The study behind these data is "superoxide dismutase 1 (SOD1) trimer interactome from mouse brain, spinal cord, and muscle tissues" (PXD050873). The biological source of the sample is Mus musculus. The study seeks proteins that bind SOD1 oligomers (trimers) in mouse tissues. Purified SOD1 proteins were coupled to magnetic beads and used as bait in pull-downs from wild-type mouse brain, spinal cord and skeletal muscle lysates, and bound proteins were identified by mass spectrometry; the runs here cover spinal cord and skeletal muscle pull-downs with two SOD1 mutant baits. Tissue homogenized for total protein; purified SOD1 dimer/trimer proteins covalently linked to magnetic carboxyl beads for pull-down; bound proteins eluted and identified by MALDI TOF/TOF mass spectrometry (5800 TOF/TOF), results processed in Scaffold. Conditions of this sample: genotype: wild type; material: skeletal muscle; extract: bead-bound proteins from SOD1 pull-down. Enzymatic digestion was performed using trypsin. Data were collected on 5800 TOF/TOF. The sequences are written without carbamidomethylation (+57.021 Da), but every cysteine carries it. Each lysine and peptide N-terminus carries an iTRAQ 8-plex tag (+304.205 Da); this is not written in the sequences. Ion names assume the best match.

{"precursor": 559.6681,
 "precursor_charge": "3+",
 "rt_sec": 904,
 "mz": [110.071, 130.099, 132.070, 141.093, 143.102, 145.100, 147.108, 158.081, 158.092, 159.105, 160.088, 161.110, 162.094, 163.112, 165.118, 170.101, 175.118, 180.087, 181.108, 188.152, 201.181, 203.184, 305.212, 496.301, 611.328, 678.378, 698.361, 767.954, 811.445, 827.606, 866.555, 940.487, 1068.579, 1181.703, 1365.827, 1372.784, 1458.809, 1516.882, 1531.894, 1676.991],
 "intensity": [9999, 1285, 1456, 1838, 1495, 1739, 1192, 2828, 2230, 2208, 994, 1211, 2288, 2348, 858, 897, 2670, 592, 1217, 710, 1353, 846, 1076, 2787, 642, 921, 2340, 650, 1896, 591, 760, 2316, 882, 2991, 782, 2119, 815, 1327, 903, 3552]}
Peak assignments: [(175.118, "y1+"), (496.301, "y4+"), (611.328, "y5+"), (698.361, "y6+"), (811.445, "y7+"), (940.487, "y8+"), (866.555, "b2+"), (1181.703, "b5+"), (1365.827, "b7+"), (158.092, "y1-NH3+"), (1676.991, "precursor+"), (110.071, "imm H"), (305.212, "whole tag")]
Peptide: KELSDIAHR - 99%
Chemical formula: C59[13C]14H125N21[15N]2O21
Mass error: -0.4 ppm
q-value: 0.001
Order taken from the database: I6-A7